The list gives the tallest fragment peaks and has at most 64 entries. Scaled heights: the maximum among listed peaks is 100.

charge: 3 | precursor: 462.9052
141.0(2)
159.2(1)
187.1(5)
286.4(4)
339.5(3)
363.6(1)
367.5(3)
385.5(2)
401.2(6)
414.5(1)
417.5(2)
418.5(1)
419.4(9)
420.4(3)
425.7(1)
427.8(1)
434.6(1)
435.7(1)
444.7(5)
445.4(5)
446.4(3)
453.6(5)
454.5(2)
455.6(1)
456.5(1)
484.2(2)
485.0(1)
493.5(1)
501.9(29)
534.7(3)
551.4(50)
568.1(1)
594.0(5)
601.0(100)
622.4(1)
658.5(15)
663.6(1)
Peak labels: {"b(2)": 187.1, "b(3)": 286.4, "b(4)-H2O": 367.5, "y(8)++": 501.9, "y(9)++": 551.4, "y(10)++": 601.0, "y(11)++": 658.5}
Ranked matches:
1. ADVVNYHQALEK (prob. 0.99)
Formula: C61H95N17O20
Mass error: -0.1 ppm
Intensity explained: 74%
Cleavages seen: 4 of 11
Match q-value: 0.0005
From protein: Uncharacterized protein (BEMITA_LOCUS6364, A0A9P0F0Z5)
Position in protein: 49-60
Neutral mass: 1385.694 Da

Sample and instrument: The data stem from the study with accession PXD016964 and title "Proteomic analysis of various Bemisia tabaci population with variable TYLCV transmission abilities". Material from Bemisia tabaci was analysed. Sample details: material: whole adult insects; medium: cotton seedlings. The sample was digested using trypsin. Instrument for these spectra: LTQ Orbitrap Velos. Fragment masses are of low resolution, good to about 0.5 m/z.